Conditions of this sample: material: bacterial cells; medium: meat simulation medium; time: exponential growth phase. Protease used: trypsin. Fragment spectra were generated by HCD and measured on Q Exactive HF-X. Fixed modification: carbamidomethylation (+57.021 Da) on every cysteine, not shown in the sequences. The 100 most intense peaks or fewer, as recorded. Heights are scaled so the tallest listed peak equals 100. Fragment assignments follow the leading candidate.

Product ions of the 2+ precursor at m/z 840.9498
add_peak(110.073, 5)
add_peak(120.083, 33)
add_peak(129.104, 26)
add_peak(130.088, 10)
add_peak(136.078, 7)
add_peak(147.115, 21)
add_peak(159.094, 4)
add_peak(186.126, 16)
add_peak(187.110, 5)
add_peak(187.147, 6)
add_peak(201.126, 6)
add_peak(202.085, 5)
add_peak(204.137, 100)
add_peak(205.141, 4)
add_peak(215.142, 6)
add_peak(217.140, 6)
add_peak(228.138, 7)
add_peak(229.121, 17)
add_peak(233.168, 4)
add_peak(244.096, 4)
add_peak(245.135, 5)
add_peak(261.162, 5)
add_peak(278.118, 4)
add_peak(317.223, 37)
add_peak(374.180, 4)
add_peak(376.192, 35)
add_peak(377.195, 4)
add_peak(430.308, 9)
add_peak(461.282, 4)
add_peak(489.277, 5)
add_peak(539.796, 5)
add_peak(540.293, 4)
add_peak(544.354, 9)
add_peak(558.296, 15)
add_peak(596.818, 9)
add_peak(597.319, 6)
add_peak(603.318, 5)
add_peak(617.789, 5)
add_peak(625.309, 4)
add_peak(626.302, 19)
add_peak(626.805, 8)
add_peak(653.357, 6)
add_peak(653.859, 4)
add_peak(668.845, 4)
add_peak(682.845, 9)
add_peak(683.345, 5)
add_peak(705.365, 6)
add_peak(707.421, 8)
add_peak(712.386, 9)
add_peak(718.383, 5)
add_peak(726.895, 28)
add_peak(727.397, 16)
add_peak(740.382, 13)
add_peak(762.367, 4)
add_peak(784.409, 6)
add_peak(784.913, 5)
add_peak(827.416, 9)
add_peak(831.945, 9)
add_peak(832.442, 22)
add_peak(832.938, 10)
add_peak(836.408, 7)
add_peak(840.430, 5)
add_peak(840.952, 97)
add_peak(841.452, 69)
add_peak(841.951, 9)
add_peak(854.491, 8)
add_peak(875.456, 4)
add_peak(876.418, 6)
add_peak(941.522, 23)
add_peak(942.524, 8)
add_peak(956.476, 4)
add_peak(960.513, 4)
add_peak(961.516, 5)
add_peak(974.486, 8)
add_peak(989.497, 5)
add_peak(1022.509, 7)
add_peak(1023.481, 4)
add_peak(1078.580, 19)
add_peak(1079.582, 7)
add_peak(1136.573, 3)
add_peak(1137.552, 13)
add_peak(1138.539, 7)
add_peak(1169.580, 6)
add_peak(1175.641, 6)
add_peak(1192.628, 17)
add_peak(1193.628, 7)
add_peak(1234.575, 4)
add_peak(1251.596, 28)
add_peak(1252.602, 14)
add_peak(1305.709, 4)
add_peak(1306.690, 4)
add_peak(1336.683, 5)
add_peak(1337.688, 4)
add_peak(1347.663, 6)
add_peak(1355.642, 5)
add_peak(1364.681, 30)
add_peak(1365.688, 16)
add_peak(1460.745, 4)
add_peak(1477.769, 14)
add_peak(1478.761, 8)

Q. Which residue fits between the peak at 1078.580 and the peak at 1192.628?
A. The observed gap, 114.048, agrees with the residue mass of asparagine (N), 114.043.

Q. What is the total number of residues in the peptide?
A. 14 residues in total.

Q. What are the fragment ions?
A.
  110.073 Imm-H
  120.083 Imm-F
  129.104 y1-H2O
  130.088 y1-NH3
  136.078 Imm-Y
  147.115 y1
  186.126 y2-H2O
  187.110 y2-NH3
  201.126 a2
  204.137 y2
  205.141 y2 M+1
  228.138 internal LN
  229.121 b2
  233.168 internal FL-CO
  261.162 internal FL
  278.118 internal YN
  317.223 y3
  376.192 b3
  377.195 b3 M+1
  430.308 y4
  461.282 a4
  489.277 b4
  539.796 y9 2+
  540.293 y9 2+ M+1
  544.354 y5
  596.818 y10 2+
  597.319 y10 2+ M+1
  603.318 b5
  617.789 b10-NH3 2+
  626.302 b10 2+
  626.805 b10 2+ M+1
  653.357 y11 2+
  653.859 y11 2+ M+1
  682.845 b11 2+
  683.345 b11 2+ M+1
  707.421 y6
  712.386 a6
  718.383 y12-NH3 2+
  726.895 y12 2+
  727.397 y12 2+ M+1
  740.382 b6
  784.409 y13 2+
  784.913 y13 2+ M+1
  827.416 b7
  831.945 p-H2O 2+
  832.442 p-NH3 2+
  832.938 p-NH3 2+ M+1
  840.952 p 2+
  841.452 p 2+ M+1
  841.951 p 2+ M+2
  854.491 y7
  941.522 y8
  942.524 y8 M+1
  956.476 b8-H2O
  974.486 b8
  1078.580 y9
  1079.582 y9 M+1
  1137.552 b9
  1192.628 y10
  1193.628 y10 M+1
  1234.575 b10-NH3
  1251.596 b10
  1252.602 b10 M+1
  1305.709 y11
  1336.683 a11
  1337.688 a11 M+1
  1347.663 b11-NH3
  1364.681 b11
  1365.688 b11 M+1
  1460.745 b12-NH3
  1477.769 b12
  1478.761 b12 M+1

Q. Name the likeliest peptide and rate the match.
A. LDFLNHSFYNLIGK (near certain)

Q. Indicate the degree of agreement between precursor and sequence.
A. Error in ppm: +10.6 (calculated m/z 840.9408).

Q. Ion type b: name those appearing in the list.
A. b2, b3, b4, b5, b6, b7, b8, b9, b10, b11 and b12.

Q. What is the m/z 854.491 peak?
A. m/z 854.491 is labelled y7, which refers to the last 7 residues (FYNLIGK), charge 1+.